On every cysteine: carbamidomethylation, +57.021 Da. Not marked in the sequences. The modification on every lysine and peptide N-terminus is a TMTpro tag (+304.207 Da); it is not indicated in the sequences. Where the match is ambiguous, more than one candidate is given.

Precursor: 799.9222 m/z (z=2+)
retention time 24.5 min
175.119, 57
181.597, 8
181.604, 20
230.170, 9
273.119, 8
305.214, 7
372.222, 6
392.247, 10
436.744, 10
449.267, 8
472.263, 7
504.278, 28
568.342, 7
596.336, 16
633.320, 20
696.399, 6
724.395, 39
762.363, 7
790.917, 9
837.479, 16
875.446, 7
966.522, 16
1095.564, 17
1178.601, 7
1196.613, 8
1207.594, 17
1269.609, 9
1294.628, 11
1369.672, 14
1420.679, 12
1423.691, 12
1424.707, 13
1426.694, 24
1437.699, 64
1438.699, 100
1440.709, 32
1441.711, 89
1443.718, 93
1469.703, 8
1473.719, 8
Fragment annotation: 175.119 = y1, 504.278 = y4, 633.320 = y5, 762.363 = y6, 875.446 = y7, 1207.594 = y10, 392.247 = b1, 449.267 = b2, 596.336 = b3, 724.395 = b4, 837.479 = b5, 966.522 = b6, 1095.564 = b7, 1196.613 = b8, 273.119 = y2-NH3, 1178.601 = b8-H2O, 568.342 = a3, 696.399 = a4, 790.917 = prec-H2O++, 305.214 = cleaved tag
Best hit: SGFQIEETIDR (near certain, 99%)
PTMs: only the fixed ones; Monoisotopic mass: 1597.8272 Da; Mass error: +1.6 ppm; Matched intensity: 36%; Species: Mus musculus; Neutral mass: 1597.830 Da; Peptide ends: one end was not made by the enzyme; Order not fixed by the main ion series: I9-D10

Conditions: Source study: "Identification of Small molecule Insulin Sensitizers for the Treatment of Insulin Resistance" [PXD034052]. Sample organism: Mus musculus. Experimental condition: multiplex: pooled TMTpro-16plex channels of mixed experimental conditions. Enzymatic digestion was performed using trypsin. Data were collected with HCD fragmentation on Orbitrap Eclipse.